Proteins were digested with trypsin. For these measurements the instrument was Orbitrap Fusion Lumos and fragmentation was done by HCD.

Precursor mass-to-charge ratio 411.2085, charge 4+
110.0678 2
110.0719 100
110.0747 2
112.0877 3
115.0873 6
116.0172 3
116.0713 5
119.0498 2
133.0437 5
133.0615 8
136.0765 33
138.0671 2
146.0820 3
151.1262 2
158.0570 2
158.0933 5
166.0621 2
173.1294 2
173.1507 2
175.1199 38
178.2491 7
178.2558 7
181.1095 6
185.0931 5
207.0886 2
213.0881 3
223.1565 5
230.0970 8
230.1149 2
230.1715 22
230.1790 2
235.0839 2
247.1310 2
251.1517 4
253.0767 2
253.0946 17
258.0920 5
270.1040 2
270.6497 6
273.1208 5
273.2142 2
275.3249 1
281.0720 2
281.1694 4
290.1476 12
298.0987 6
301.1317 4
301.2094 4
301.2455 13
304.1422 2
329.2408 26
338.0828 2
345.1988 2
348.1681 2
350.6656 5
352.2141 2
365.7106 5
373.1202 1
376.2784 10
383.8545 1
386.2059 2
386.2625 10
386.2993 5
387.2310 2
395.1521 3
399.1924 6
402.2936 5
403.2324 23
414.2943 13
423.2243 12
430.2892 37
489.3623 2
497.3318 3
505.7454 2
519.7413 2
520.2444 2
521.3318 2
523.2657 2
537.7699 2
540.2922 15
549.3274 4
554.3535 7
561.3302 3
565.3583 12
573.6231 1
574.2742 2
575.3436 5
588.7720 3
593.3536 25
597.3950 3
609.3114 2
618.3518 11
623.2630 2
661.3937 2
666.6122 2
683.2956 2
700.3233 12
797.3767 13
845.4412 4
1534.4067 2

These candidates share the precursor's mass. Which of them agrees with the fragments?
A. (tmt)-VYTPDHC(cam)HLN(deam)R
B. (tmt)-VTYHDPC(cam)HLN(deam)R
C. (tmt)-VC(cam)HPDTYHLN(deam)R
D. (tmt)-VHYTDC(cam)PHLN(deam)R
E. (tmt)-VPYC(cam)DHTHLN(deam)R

B
Tally of matched b and y ions: 9 for A, 15 for B, 6 for C, 11 for D and 6 for E.

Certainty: firm, 99%
Matched peaks: immonium H (110.0719) | immonium R-NH3 (112.0877) | immonium C(cam) (133.0437) | immonium Y (136.0765) | y1-NH3 (158.0933) | y1 (175.1199) | internal DP-CO (185.0931) | internal DP (213.0881) | internal HL-CO (223.1565) | internal PC(cam)-CO (230.0970) | intact tag (230.1715) | internal HL (251.1517) | internal HD (253.0946) | internal PC(cam) (258.0920) | internal C(cam)H-CO (270.1040) | y4^2 (270.6497) | y2-NH3 (273.1208) | y2 (290.1476) | internal C(cam)H (298.0987) | internal YH (301.1317) | a1 (301.2455) | b1 (329.2408) | y5^2 (350.6656) | b4^2 (365.7106) | internal DPC(cam) (373.1202) | y3-NH3 (386.2059) | internal PC(cam)H (395.1521) | y6^2 (399.1924) | a2 (402.2936) | y3 (403.2324) | b5^2 (423.2243) | b2 (430.2892) | y4-NH3 (523.2657) | y4 (540.2922) | a3 (565.3583) | b3-H2O (575.3436) | b3 (593.3536) | internal PC(cam)HLN(deam) (623.2630) | y5-NH3 (683.2956) | y5 (700.3233) | y6 (797.3767) | b5 (845.4412)